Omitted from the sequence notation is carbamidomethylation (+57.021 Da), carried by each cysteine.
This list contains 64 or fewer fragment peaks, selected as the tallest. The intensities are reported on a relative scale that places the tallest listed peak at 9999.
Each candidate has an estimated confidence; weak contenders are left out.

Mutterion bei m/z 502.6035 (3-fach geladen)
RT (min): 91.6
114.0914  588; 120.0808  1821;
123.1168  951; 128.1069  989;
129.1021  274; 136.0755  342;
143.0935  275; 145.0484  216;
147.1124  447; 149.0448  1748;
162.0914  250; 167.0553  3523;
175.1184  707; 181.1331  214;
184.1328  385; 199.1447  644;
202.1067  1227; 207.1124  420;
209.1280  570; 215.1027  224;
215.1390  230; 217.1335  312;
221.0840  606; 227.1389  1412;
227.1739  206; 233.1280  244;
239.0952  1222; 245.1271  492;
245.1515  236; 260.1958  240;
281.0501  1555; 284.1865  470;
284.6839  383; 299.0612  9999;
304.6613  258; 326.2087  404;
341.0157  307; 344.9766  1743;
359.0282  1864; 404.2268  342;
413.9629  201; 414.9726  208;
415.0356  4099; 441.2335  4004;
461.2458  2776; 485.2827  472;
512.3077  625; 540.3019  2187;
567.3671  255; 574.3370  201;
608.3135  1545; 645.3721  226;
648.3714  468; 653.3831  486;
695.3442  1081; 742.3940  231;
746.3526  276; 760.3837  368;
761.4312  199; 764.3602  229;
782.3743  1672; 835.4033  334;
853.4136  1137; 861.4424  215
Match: (ac)-LAVDVIASSFGQTR [fairly confident]
Modifications: acetylation on the N-terminus | Elemental formula: C66H108N18O22 | Precursor mass error: +0.1 ppm | Intensity explained: 38% | Backbone bonds with an ion: 11 of 13 | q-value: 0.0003 | Species: Mus musculus
Interpreted peaks: 120.08 (immonium F), 128.11 (a(1)), 175.12 (y(1)), 199.14 (a(2)), 209.13 (b(2)-H2O), 227.14 (b(2)), 304.66 (y(5)^2), 326.21 (b(3)), 404.23 (y(3)), 441.23 (b(4)), 461.25 (y(4)), 512.31 (a(5)), 540.30 (b(5)), 608.31 (y(5)), 653.38 (b(6)), 695.34 (y(6)), 764.36 (y(7)-H2O), 782.37 (y(7)), 835.40 (y(8)-H2O), 853.41 (y(8))

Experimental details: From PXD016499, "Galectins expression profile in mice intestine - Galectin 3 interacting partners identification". The sample is from Mus musculus. Experimental condition: strain: C57BL/6; material: jejunum enterocytes. The digest was prepared with trypsin. Acquired with HCD fragmentation.